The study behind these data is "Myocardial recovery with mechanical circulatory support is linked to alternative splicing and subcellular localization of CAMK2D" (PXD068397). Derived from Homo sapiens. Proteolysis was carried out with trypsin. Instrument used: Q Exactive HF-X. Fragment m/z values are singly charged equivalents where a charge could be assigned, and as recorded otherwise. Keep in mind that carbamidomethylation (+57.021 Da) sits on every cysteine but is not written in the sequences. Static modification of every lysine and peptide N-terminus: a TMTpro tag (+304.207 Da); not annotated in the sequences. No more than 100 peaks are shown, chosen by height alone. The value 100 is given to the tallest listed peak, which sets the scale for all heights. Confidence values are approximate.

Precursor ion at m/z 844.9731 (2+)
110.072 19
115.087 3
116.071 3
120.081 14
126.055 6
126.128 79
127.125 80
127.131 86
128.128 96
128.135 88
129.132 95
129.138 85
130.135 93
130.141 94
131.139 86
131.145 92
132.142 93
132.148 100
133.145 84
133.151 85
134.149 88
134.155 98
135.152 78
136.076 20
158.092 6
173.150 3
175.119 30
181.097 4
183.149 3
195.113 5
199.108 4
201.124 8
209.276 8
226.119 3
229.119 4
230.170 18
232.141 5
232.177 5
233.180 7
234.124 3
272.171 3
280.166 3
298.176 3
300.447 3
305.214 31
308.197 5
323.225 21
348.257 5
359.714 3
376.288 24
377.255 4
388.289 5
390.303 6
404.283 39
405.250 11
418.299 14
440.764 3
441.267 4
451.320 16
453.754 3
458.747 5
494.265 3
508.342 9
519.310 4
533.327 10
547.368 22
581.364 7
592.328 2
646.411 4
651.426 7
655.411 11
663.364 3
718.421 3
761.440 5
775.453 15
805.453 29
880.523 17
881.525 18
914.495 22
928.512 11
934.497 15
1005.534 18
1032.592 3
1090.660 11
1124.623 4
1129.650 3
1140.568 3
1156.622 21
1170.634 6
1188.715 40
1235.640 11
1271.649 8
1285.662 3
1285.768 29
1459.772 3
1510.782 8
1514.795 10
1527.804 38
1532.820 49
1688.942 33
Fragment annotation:
y1: 175.12
y8: 914.50
y10: 1156.62
y11: 1271.65
b1: 418.30
b2: 533.33
b3: 646.41
b4: 775.45
y1-NH3: 158.09
a1: 390.30
precursor: 1688.94
intact tag: 305.21
reporter ion: 126.13
reporter ion: 127.13
reporter ion: 127.13
reporter ion: 128.13
reporter ion: 128.14
reporter ion: 129.13
reporter ion: 129.14
reporter ion: 130.14
reporter ion: 130.14
reporter ion: 131.14
reporter ion: 131.15
reporter ion: 132.14
reporter ion: 132.15
reporter ion: 133.15
reporter ion: 133.15
reporter ion: 134.15
reporter ion: 134.16
reporter ion: 135.15
Candidate: IDLEPTVVDEVR [99%]
PTMs: only the fixed ones; Elemental formula: C68[13C]7H126N16[15N]2O25; Bond coverage: 5 of 11; Protein: Tubulin alpha-8 chain (TUBA8, Q9NY65); Protein positions: 68-79; Order not fixed by the main ion series: P5-V11